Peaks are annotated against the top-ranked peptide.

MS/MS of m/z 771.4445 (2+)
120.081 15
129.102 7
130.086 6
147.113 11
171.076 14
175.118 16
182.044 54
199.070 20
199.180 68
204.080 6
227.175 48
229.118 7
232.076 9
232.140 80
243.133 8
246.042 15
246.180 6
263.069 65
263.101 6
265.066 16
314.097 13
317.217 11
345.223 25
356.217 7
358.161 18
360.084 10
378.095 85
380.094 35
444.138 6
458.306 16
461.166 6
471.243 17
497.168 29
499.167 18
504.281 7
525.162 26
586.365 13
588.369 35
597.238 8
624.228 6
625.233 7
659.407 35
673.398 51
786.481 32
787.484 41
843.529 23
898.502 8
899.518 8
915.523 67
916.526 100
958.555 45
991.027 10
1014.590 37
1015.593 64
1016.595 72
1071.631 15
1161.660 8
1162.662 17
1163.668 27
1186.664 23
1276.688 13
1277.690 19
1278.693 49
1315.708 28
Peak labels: {"147.113": "y1", "246.180": "y2", "317.217": "y3", "588.369": "y6", "659.407": "y7", "843.529": "y9", "958.555": "y10", "1071.631": "y11", "1186.664": "y12", "1315.708": "y13", "227.175": "b2", "356.217": "b3", "471.243": "b4", "129.102": "y1-H2O", "130.086": "y1-NH3", "1278.693": "b13-H2O", "199.180": "a2", "358.161": "internal LED"}
Likeliest peptide: LLEDLDALAGTIAVK (confidence 0.99)
Chemical formula: C69H120N16O23; Calculated mass: 1540.8712 Da; Precursor error: +2.1 ppm; Intensity explained: 27%; Cleavages seen: 10 of 14; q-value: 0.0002
Apparently also in the isolation window: DM(ox)DFVELSQLIGR [z=2] - y1 175.118, y2 232.140, b2 263.069, y3 345.223, b3 378.095, y4 458.306, b4 525.162, y5 586.365, b5 624.228, y6 673.398, y7 786.481, y8 915.523, y9 1014.590, y10 1161.660, y11 1276.688

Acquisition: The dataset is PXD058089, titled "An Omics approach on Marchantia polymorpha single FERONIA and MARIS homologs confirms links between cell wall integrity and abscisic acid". Species of origin: Marchantia polymorpha. Sample conditions: run type: fraction series; material: thallus with rhizoids; pooled conditions: Tak-1, Tak-2, Mpfer-1, Mpmri-1; extract: strong cation exchange fractionation; fraction: SCX fraction 6. The digesting enzyme was trypsin. Mass spectrometer: Q Exactive Plus. Fragmentation method: HCD.